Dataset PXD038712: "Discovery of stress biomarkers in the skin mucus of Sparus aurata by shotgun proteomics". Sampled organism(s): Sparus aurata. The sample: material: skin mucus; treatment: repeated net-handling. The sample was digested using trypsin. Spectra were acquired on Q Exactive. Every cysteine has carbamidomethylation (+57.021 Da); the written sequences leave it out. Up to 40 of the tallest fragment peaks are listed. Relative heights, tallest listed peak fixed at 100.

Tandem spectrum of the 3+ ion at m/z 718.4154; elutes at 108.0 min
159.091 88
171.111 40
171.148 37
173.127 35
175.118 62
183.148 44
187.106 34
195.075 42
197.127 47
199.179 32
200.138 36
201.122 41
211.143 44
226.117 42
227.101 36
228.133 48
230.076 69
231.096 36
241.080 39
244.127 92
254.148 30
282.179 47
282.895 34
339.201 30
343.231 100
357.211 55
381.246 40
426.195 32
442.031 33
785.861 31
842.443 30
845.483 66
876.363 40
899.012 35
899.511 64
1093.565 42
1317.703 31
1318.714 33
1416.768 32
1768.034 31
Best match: DKLPLAVVGSNTIIEVNSKR
Est. probability: 90%
Next best: nothing close
Modifications: none
Calculated monoisotopic mass: 2152.2216 Da
Error: +1.3 ppm
From protein: Septin (SEPTIN7, A0A671WQF6)
Residues: 236-255
Precursor neutral mass: 2152.224 Da
Order not fixed by the main ion series: D1-K2, P4-V7, G9-I13, I14-K19
Peaks accounted for:
175.118: y1
226.117: b2-H2O
227.101: b2-NH3
244.127: b2
282.179: internal PLA
339.201: b3-H2O
357.211: b3
381.246: internal PLAV
845.483: y7
899.012: y17++
899.511: y17++ iso1
1317.703: y12
1318.714: y12 iso1
1416.768: y13